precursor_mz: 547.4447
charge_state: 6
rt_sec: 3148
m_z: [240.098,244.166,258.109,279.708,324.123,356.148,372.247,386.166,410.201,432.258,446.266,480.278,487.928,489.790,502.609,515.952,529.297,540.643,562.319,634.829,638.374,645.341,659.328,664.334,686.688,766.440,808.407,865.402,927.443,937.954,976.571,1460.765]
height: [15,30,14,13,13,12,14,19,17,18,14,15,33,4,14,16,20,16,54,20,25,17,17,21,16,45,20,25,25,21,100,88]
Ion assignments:
244.166 → y2
529.297 → y9 2+
386.166 → b4
240.098 → b3-H2O
258.109 → b3
ID: GAEQLGAGDVEKEYPHLNQWAEDIKKEPK
ID confidence: possible, 60%
Not ruled out: none
Observed mass: 3278.625 Da

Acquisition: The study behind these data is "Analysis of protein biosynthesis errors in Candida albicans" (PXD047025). The sample was taken from Candida albicans. Sample conditions: strain: T0; genotype: wild type; material: cells; medium: YPD; time: exponential phase (OD 1.0-1.5). Peptides were produced with trypsin as the protease. Measured on Q Exactive.